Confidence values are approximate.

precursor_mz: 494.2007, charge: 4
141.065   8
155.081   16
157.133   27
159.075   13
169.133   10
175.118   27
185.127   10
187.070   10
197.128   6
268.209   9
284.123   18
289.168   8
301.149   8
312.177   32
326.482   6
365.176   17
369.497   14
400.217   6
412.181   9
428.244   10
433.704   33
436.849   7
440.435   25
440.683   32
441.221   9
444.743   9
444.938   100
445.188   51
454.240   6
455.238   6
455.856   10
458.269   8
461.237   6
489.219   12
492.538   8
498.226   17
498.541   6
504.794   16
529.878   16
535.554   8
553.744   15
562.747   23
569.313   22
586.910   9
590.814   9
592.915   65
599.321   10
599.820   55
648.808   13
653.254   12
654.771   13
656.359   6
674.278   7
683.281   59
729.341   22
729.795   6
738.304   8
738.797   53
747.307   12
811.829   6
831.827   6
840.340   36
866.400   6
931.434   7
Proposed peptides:
* VPGEQGS[Phospho]DEEHC[Carbamidomethyl]KEHR 99%
Modified residues: phosphorylation on S7 and carbamidomethylation on C12
Precursor error: +0.1 ppm
Protein's organism: Homo sapiens
Precursor neutral mass: 1972.774 Da
Matched peaks: {"a2": 169.133, "y1": 175.118, "b2": 197.128, "internal-PGE": 284.123, "y2": 312.177, "y5++": 365.176, "internal-PGEQ": 412.181, "y6++": 433.704, "y3": 441.221, "y7-H2O++": 489.219, "y7++": 498.226, "y8-H2O++": 553.744, "y8++": 562.747, "y4": 569.313, "y10-H3PO4++": 654.771, "y11-H3PO4++": 683.281, "y5": 729.341, "y12-H3PO4++": 747.307, "y13-H3PO4++": 811.829, "y14-H3PO4++": 840.340, "y6": 866.400}

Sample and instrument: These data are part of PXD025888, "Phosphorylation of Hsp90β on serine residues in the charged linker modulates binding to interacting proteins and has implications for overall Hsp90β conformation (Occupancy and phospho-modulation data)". The sample is from Homo sapiens. Data acquired on Orbitrap Fusion.